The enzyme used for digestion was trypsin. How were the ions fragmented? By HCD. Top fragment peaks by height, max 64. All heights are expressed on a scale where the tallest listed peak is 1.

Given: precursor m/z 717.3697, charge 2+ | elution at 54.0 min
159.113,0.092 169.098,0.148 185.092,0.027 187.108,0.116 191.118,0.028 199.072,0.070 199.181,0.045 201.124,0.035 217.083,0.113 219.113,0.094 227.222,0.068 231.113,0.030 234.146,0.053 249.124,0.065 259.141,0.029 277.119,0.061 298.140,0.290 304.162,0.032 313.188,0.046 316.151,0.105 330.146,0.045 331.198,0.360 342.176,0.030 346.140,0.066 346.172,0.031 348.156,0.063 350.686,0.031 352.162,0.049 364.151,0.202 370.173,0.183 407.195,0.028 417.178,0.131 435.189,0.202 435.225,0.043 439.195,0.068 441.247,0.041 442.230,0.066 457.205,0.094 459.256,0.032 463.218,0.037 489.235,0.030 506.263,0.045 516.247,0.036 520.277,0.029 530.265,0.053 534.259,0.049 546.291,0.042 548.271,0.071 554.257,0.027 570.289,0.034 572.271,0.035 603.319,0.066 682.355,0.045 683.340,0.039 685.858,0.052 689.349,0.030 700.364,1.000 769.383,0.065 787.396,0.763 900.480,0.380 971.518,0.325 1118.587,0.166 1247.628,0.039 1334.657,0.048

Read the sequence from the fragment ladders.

Given a precursor m/z of 717.3697 and a charge of 2+, the neutral mass equals 1432.725 Da.

Start at 19.018 (water plus a proton) and follow the y series from the C-terminus:
y2 234.146: +215.128 = a mass that would fit K + S
y3 331.198: +97.052 = P
y4 459.256: +128.058 = Q
y5 546.291: +87.035 = S
y7 700.364: +154.073 = a mass that would fit G + P
y8 787.396: +87.032 = S
y9 900.480: +113.084 = L/I
y10 971.518: +71.038 = A
y11 1118.587: +147.069 = F
y12 1247.628: +129.041 = E
y13 1334.657: +87.029 = S
Subtracting the last y ion from MH+: 99.08 = V

Beginning at a proton (1.007), read the b ions from the N-terminus:
b2 187.108: +186.101 = a mass that would fit S + V
b3 316.151: +129.043 = E
b4 463.218: +147.067 = F
b5 534.259: +71.041 = A

So far the sequence reads VSEFALS<gap 154.073>SQP<gap 215.128>, with masses in place of the unread parts. Each L may be isoleucine.

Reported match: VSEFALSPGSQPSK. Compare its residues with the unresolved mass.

The gap of 154.073 is PG, calculated 154.074.
The gap of 215.128 is SK, calculated 215.127.
The whole peptide comes to 1432.720 Da, against 1432.725 measured.

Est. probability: 0.99
Ion assignments:
m/z 700.364: y7
m/z 787.396: y8
m/z 900.480: y9
m/z 331.198: y3
m/z 971.518: y10
m/z 298.140: b3-H2O
m/z 364.151: internal-SEF
m/z 435.189: internal-SEFA
m/z 370.173: internal-PGSQ
m/z 1118.587: y11
m/z 169.098: b2-H2O
m/z 187.108: b2
m/z 217.083: internal-SE
m/z 316.151: b3
m/z 219.113: internal-FA
m/z 159.113: a2
m/z 199.072: internal-SE-H2O
m/z 442.230: y4-NH3
m/z 346.140: internal-SEF-H2O
m/z 249.124: internal-EF-CO
m/z 769.383: y8-H2O
m/z 348.156: internal-EFA
m/z 277.119: internal-EF
m/z 234.146: y2
m/z 534.259: b5
m/z 1334.657: y13
m/z 313.188: y3-H2O
m/z 506.263: a5
m/z 682.355: y7-H2O
m/z 330.146: internal-EFA-H2O
m/z 435.225: a4
m/z 546.291: y5
m/z 441.247: y4-H2O
m/z 683.340: y7-NH3
m/z 1247.628: y12
m/z 463.218: b4
m/z 516.247: b5-H2O
m/z 201.124: internal-LS
m/z 459.256: y4
m/z 350.686: y7^2
m/z 342.176: y7-NH3^2
m/z 191.118: internal-FA-CO
m/z 554.257: internal-PGSQPS
m/z 185.092: internal-SP